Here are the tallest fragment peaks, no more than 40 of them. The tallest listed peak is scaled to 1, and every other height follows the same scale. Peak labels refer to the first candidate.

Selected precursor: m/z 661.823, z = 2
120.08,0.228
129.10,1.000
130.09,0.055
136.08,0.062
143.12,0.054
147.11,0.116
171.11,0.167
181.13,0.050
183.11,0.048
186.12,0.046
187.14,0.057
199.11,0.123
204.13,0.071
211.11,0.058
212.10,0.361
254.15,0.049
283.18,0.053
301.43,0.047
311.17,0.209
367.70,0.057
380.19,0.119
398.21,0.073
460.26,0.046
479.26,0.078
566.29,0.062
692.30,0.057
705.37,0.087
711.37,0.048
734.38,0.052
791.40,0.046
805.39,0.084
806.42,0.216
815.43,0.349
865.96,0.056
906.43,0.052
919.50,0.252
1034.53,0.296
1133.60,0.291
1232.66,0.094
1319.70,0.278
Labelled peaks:
imm F: 120.08
y1-H2O: 129.10
y1-NH3: 130.09
y1: 147.11
y2-H2O: 186.12
y2: 204.13
y6: 692.30
y7: 805.39
Leading candidate: AAFDIIC[+57.0215]DNVGK, highly likely
Modifications: carbamidomethylation on C7
Molecular formula: C57H91N15O19S
Calculated monoisotopic mass: 1321.6336 Da
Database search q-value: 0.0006
Species: Equus caballus
Measured neutral mass: 1321.631 Da
Order not fixed by the main ion series: A1-I5, C7-V10

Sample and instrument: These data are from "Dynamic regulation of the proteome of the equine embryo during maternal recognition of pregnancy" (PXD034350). The sample was taken from Equus caballus. The study examines how the proteome and transcriptome of the equine embryo change during maternal recognition of pregnancy. Embryos were collected by uterine flushing from mares on days 10 to 13 after ovulation, and proteins were compared mainly between small (≤5 mm) and large (≥7 mm) embryos. Conditions of this sample: material: embryo (conceptus). Peptides were produced with trypsin as the protease. Spectra were recorded on Q Exactive HF using HCD fragmentation.